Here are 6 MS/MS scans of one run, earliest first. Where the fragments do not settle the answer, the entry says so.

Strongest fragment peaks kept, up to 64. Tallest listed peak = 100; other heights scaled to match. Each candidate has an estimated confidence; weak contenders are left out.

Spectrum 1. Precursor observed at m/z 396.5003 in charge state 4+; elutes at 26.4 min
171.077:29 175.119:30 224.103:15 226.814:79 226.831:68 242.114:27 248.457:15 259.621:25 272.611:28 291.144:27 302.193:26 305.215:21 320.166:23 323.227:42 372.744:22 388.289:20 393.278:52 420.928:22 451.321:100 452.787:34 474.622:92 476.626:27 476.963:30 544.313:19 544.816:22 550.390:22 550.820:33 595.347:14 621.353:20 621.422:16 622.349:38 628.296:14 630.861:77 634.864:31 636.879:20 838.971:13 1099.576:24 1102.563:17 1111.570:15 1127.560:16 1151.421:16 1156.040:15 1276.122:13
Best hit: unknown

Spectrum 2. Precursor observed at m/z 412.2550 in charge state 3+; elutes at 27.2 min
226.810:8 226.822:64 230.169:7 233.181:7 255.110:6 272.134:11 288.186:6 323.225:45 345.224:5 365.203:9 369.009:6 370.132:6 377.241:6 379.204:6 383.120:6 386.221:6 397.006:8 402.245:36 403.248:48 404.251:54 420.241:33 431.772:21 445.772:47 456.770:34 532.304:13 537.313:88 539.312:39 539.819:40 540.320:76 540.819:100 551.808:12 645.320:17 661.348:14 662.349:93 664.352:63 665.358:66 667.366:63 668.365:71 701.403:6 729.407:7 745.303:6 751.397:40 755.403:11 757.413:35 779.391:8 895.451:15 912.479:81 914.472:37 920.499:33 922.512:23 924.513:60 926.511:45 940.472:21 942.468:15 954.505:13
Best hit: unassigned

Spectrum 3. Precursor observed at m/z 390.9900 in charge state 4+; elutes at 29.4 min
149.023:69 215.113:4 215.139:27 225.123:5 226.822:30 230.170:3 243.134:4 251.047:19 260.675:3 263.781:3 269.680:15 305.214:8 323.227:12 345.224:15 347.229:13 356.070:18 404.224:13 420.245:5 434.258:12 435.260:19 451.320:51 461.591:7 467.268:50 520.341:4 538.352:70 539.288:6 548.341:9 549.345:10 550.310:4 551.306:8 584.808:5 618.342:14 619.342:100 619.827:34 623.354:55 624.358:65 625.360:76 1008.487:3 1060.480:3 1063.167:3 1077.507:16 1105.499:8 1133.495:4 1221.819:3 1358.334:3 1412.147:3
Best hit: unidentified

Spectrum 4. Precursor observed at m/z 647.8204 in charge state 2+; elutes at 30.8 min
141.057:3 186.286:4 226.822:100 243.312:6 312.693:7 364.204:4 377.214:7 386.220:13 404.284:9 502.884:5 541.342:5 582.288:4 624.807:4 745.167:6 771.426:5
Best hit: no reliable match

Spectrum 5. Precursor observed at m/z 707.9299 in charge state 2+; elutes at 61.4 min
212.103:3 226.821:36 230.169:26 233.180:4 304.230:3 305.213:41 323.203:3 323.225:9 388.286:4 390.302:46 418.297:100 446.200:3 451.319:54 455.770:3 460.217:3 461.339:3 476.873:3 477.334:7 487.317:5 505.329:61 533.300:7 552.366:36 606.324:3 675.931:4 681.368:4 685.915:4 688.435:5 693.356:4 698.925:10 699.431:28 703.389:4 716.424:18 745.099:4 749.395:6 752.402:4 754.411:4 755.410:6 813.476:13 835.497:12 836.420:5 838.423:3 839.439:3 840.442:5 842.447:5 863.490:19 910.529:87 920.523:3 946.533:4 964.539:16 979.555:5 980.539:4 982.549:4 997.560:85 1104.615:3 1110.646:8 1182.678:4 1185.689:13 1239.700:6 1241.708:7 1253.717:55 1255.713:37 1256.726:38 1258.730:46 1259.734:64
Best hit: (tmtpro)-ISPNFTK(tmtpro) (confidence 95%)
Precursor mass error: -1.7 ppm | Order not fixed by the main ion series: none
Peak labels: internal PN 212.103, cleaved tag 305.213, a1 390.302, b1 418.297, internal SPNF 446.200, y1 451.319, y5^2+ 455.770, internal PNFT 460.217, a2 477.334, b2-H2O 487.317, b2 505.329, y2 552.366, precursor-H2O^2+ 698.925, y3 699.431, b4 716.424, y4 813.476, a5 835.497, b5 863.490, y5 910.529, b6-H2O 946.533, b6 964.539, y6-H2O 979.555, y6-NH3 980.539, y6 997.560

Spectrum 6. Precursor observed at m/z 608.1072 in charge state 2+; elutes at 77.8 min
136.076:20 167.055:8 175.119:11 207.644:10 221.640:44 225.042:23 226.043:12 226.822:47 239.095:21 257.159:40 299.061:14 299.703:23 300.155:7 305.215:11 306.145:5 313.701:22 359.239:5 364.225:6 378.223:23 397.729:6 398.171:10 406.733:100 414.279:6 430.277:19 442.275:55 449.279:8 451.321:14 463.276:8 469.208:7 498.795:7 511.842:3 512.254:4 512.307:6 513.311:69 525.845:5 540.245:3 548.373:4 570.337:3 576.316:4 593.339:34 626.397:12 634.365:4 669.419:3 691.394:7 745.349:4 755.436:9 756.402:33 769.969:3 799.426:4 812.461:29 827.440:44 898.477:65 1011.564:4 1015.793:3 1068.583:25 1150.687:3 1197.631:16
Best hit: none found
Some peaks fit a peptide that may have been co-isolated: (tmtpro)-HALEGIAAYYAALR (3+), giving y1 175.119, y3 359.239, y4 430.277, b2 513.311, y5 593.339, b3 626.397, b4 755.436, y6 756.402, b5 812.461, y7 827.440, y8 898.477, y9 1011.564, y10 1068.583, y11 1197.631

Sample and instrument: Organism: Bdellovibrio bacteriovorus HD100. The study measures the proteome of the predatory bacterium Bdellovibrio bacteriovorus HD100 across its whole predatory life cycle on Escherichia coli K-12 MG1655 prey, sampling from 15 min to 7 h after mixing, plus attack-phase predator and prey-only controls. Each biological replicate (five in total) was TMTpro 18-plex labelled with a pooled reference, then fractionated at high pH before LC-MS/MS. The sample: strain: HD100 and K-12 MG1655; material: cell pellet; genotype: wild type; medium: Ca/HEPES buffer. The peptides come from proteins digested with trypsin. MS/MS acquired on Orbitrap Fusion Lumos.